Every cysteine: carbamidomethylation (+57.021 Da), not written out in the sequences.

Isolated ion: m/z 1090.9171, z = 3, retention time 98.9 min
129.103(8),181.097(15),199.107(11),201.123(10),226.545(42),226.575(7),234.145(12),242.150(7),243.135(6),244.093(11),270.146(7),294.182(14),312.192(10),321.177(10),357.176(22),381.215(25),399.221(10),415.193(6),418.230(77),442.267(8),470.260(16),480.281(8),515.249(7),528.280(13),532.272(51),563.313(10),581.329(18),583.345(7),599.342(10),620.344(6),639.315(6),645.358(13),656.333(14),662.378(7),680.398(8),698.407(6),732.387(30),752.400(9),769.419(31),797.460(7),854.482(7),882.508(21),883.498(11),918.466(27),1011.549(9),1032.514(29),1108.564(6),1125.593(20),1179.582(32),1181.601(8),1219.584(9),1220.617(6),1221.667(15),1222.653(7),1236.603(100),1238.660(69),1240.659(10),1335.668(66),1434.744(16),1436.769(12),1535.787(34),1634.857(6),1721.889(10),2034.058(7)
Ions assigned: y11 (1236.603), y4 (418.230), b11 (1238.660), y12 (1335.668), y5 (532.272), y14 (1535.787), y10 (1179.582), b7 (769.419), y7 (732.387), y9 (1032.514), y8 (918.466), internal-DIQ (357.176), b8 (882.508), b10 (1125.593), y13 (1434.744), internal-DIQI (470.260), internal-PT-H2O (181.097), b6 (656.333), internal-IPT-H2O (294.182), y6 (645.358), b5 (528.280), b13 (1436.769), y2 (234.145), internal-PT (199.107), internal-EN (244.093), y16 (1721.889), internal-PTLS (399.221), internal-IPT (312.192), y3 (321.177), internal-LS (201.123), internal-PTLSVT (599.342), b9 (1011.549), y11-NH3 (1219.584), b7-NH3 (752.400), y1-H2O (129.103), y5-NH3 (515.249), internal-IQ (242.150), internal-IE (243.135), y15 (1634.857), b4 (415.193), b6-NH3 (639.315), b10-NH3 (1108.564)
Best match: GNKDIQIIENIPTLSVTVVGFNWSINPSSK
Assignment confidence: 99%
Calculated monoisotopic mass: 3269.7296 Da
Error: -0.0 ppm
Intensity explained: 79%
Bond coverage: 24 of 29
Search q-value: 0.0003
Source protein: ABC-type dipeptide transport system, periplasmic component (Ferpe_0761, H9UBI5)
Location: 322-351
Organism: Fervidobacterium pennivorans
Precursor neutral mass: 3269.729 Da
Order taken from the database: G1-D4, P12-T13, S29-K30

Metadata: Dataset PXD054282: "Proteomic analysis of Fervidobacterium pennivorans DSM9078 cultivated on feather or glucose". The specimen is from Fervidobacterium pennivorans DSM 9078. Recorded for this sample: strain: DSM 9078; genome: CP003260. Protease used: trypsin. MS used: Orbitrap Exploris 480.